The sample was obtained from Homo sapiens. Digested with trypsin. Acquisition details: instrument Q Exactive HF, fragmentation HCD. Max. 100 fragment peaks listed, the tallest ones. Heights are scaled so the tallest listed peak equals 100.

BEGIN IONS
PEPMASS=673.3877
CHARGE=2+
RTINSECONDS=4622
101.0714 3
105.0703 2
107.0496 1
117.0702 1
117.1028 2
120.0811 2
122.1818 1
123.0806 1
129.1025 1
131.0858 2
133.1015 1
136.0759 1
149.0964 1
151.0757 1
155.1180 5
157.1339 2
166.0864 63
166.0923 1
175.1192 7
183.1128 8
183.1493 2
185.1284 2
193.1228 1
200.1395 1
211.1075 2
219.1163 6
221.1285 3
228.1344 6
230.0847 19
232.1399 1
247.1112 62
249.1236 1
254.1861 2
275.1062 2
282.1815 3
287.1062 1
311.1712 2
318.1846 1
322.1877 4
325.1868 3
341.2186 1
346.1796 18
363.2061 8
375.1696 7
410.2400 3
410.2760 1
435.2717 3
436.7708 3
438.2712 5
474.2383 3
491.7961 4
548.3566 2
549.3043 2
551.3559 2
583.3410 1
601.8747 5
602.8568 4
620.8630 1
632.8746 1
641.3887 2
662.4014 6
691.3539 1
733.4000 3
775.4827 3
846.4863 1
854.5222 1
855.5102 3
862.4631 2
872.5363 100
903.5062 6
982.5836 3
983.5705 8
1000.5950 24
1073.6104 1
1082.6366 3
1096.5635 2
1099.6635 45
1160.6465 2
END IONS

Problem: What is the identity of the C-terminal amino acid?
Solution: R (arginine).

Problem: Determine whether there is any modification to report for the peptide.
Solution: Yes, oxidation on M2.

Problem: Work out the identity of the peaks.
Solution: y7 at 872.5363 | b2 at 247.1112 | y9 at 1099.6635 | y8 at 1000.5950 | b3 at 346.1796 | y8-17 at 983.5705 | b2-64 at 183.1128 | y1 at 175.1192 | internal M[+15.9949]VQ at 375.1696 | a2 at 219.1163 | y5 at 662.4014 | internal VQ at 228.1344 | internal VQPI at 438.2712 | y2 at 322.1877 | b4-64 at 410.2400 | y3 at 435.2717 | b3-64 at 282.1815 | y7-17 at 855.5102 | internal VQP at 325.1868 | imm. Q at 101.0714 | y6 at 775.4827 | y9-17 at 1082.6366 | b4 at 474.2383 | y7^2+ at 436.7708 | precursor-64^2+ at 641.3887 | internal PINLI at 551.3559 | y4 at 548.3566 | imm. F at 120.0811 | a3 at 318.1846 | internal INL at 341.2186 | internal VQ-28 at 200.1395

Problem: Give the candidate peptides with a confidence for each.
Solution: VM[+15.9949]VQPINLIFR
Match probability: 99%

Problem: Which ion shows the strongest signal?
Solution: The peak at m/z 872.5363 is assigned to y7, which represents the last 7 residues (PINLIFR), charge 1+.

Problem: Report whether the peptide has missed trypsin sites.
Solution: It has none.